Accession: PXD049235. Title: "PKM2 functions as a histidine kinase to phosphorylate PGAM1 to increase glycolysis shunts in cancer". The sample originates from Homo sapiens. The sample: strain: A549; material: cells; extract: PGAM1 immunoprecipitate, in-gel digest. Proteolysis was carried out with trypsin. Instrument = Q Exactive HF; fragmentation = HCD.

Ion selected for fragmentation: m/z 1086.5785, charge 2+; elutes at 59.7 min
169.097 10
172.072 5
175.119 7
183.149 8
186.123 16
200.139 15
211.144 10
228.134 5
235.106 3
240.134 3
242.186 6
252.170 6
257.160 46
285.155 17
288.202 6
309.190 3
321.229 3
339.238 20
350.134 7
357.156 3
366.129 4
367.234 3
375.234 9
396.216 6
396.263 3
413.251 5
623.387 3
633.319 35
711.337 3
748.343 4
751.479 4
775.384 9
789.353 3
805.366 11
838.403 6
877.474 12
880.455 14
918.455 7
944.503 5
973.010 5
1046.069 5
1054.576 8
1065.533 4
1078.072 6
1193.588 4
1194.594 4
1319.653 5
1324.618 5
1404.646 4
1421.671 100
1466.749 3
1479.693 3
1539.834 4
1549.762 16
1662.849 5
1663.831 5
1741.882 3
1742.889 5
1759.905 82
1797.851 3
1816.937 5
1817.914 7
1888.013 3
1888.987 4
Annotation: 175.119 (y1) | 375.234 (y3) | 633.319 (y5) | 748.343 (y6) | 805.366 (y7) | 918.455 (y8) | 1065.533 (y9) | 1193.588 (y10) | 1324.618 (y11) | 1421.671 (y12) | 711.337 (y12²⁺) | 1549.762 (y13) | 775.384 (y13²⁺) | 1662.849 (y14) | 1759.905 (y15) | 880.455 (y15²⁺) | 1888.013 (y16) | 944.503 (y16²⁺) | 172.072 (b1) | 285.155 (b2) | 413.251 (b3) | 623.387 (b5) | 751.479 (b6) | 1539.834 (b13) | 1404.646 (y12-NH3) | 1741.882 (y15-H2O) | 1742.889 (y15-NH3) | 257.160 (a2) | 1078.072 (prec-NH3²⁺) | 183.149 (internal PI-CO) | 211.144 (internal PI) | 242.186 (internal LK) | 339.238 (internal LKP) | 357.156 (internal PMQ) | 1194.594 (y10 M+1)
Proposed sequence: [+57.0215]-NLKPIKPMQFLGDEETVR
Confidence: high, 85%
Mods: carbamidomethylation on the N-terminus | Chemical formula: C96H158N26O29S | Calculated monoisotopic mass: 2171.1409 Da | Explained intensity: 74% | Cleavages seen: 15 of 17 | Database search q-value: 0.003 | Organism: Homo sapiens